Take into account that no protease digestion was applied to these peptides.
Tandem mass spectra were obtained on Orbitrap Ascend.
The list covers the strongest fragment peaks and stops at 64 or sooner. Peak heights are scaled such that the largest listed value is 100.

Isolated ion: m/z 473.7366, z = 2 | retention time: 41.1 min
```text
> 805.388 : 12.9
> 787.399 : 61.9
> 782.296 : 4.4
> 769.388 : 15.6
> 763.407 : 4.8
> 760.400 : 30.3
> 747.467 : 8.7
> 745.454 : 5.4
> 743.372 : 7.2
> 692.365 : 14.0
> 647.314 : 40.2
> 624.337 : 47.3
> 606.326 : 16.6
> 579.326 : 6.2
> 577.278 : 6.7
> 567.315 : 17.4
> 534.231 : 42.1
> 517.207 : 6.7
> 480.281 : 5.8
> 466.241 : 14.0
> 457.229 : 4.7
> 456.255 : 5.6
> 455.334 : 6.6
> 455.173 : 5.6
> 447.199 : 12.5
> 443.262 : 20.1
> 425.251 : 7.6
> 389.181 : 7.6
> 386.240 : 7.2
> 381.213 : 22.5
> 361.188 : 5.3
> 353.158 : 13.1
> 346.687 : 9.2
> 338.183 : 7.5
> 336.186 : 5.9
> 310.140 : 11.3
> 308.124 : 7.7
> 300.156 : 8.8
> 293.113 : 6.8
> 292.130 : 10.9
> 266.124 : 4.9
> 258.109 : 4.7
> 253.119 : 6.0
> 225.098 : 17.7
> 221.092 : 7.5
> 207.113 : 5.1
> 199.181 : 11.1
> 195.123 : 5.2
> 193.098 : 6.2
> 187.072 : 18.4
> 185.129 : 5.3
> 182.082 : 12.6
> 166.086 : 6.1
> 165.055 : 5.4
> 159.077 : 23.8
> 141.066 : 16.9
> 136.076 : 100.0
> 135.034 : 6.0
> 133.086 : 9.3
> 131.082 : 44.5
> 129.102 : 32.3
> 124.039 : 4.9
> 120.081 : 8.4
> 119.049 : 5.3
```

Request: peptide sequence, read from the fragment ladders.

For the precursor at m/z 473.7366 in charge state 2+, the neutral mass is 945.459 Da.

Beginning at water plus a proton (19.018), read the y ions from the C-terminus:
y1 182.082: +163.064 = Y
y2 310.140: +128.058 = Q
y3 447.199: +137.059 = H
y4 534.231: +87.032 = S
y5 647.314: +113.083 = L/I
y6 760.400: +113.086 = L/I
From the last y ion to the whole peptide (MH+): 186.07 = possibly W, or A + D, or E + G

b ions in order from the N-terminus, measured from a proton (1.007):
b 187.072: +186.065 = possibly W, or A + D, or E + G
b 300.156: +113.084 = L/I

Partial sequence: [gap 186.065]LLSHQY. Mass does not tell L from I, so L stands for either.

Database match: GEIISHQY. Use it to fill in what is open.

Gap 186.065 -> GE (186.064)
Calculated mass 945.456 Da; observed 945.459 Da.

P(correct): 99%
Ions assigned:
immonium Y: 136.076
y4+: 534.231
y5+: 647.314
y6+: 760.400
a2+: 159.077
b2+: 187.072
int. ISHQ: 466.241
int. SHQ: 353.158
y1+: 182.082
y3+: 447.199
y2+: 310.140
y2-H2O+: 292.130
b3+: 300.156
int. ISH: 338.183
y6-NH3+: 743.372
y2-NH3+: 293.113
y4-NH3+: 517.207
Probably co-isolated: SAYGSVKAY/2 at m/z 473.24, with y2+ 253.119, y3+ 381.213, y4+ 480.281, y5+ 567.315, y6+ 624.337, y7+ 787.399